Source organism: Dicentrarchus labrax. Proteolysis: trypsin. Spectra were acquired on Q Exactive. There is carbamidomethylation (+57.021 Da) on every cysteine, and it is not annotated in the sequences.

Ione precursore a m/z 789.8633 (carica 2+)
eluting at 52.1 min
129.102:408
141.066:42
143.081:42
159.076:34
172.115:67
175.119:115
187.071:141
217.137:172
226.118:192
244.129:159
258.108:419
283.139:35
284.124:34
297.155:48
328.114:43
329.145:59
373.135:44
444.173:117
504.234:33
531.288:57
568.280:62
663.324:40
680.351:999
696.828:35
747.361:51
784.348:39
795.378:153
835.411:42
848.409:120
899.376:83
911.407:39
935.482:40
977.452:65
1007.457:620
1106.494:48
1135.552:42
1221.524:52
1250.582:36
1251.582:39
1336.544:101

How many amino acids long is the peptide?
The peptide is 14 residues long.

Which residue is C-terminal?
Arginine [R].

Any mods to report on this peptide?
Modifications to report: none.

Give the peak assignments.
{"175.119": "y1", "680.351": "y5", "795.378": "y6", "1007.457": "y8", "504.234": "y8++", "1135.552": "y9", "568.280": "y9++", "1250.582": "y10", "696.828": "y12++", "187.071": "b2", "258.108": "b3", "329.145": "b4", "444.173": "b5", "784.348": "b8", "899.376": "b9", "663.324": "y5-NH3", "159.076": "a2", "143.081": "int. AA", "244.129": "int. DK", "328.114": "int. PDD", "373.135": "int. DAAD", "1251.582": "y10 isotope"}

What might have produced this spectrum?
1. ADAADKPDDPNFFR, probability 99%

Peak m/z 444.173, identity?
The signal at m/z 444.173 is annotated b5: the first 5 residues (ADAAD), charge 1+.

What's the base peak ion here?
m/z 680.351, ion y5, the last 5 residues (PNFFR), charge 1+.

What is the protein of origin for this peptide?
glutamate dehydrogenase [NAD(P)(+)] (glud1b, A0A8C4IDJ8), residues 39 to 52.